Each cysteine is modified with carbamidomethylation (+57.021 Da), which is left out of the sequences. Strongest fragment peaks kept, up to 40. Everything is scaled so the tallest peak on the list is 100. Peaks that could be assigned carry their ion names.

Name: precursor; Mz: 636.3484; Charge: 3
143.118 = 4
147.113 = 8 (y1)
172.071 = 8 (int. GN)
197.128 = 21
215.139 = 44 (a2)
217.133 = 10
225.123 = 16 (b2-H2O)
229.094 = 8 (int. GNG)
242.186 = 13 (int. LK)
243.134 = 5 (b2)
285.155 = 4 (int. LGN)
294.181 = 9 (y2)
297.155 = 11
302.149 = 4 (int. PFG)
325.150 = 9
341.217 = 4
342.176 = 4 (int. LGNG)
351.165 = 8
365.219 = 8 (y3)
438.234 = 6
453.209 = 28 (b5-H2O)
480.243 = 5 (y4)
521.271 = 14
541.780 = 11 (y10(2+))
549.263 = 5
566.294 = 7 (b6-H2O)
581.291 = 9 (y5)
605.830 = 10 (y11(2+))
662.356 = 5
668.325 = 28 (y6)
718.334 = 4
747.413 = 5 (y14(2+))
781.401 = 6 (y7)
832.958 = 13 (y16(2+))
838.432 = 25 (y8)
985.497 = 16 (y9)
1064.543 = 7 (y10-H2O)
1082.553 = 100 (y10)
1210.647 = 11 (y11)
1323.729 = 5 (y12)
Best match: ELGNGLLKPFGLSTDAFK, probability 0.99
Modified residues: none; Formula: C88H139N21O26; Monoisotopic mass: 1906.0200 Da; Explained intensity: 80%; Cleavages seen: 14 of 17; From protein: Tetratricopeptide repeat protein 1 (SMACR_03750, A0A8S8ZH66); Protein positions: 243-260; Organism: Sordaria macrospora; Observed mass: 1906.023 Da; Order not fixed by the main ion series: E1-L2, G3-N4, G5-L6

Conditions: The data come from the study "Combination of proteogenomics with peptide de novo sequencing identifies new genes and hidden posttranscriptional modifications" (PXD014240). Source organism: Sordaria macrospora. Conditions of this sample: strain: R19027 (wild type); genotype: wild type; genome: PRJNA391581; material: mycelium; time: 7 days; medium: BMM liquid medium; method: trypsin digestion, pH 8. Protein cleavage by trypsin.